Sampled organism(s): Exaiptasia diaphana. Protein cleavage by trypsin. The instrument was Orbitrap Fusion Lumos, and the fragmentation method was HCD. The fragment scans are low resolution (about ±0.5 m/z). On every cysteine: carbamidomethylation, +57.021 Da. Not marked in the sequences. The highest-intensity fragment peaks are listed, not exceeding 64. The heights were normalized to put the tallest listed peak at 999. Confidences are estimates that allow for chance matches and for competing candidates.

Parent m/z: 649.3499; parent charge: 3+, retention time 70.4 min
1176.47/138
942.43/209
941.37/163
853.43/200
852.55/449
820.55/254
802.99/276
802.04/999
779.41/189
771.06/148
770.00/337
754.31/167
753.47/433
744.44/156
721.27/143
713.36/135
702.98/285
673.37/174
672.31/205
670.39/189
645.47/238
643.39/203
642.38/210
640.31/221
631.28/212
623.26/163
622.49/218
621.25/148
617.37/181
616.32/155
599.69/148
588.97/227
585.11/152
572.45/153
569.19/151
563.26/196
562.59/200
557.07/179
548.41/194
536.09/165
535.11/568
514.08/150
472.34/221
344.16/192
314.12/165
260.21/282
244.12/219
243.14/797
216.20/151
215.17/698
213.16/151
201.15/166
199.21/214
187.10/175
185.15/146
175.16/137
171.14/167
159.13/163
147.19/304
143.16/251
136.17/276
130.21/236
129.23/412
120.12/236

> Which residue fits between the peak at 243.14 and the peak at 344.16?
The step is 101.02; threonine (T) has residue mass 101.05 and matches it.

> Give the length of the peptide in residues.
17 residues in total.

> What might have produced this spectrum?
IETPTDLSM[+15.9949]YHGILVIK
Estimated probability: 0.99
Could also be: n/a

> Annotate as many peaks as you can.
y1-H2O+ (129.23) | imm. Y (136.17) | y1+ (147.19) | a2+ (215.17) | b2+ (243.14) | y2+ (260.21) | b3+ (344.16) | y4+ (472.34) | y14+++ (535.11) | y10++ (588.97) | y6+ (642.38) | y11++ (645.47) | b12-H2O++ (672.31) | y12++ (702.98) | y13++ (753.47) | y7+ (779.41) | y14++ (802.04) | y15++ (852.55)

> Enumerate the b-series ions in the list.
b2 and b3.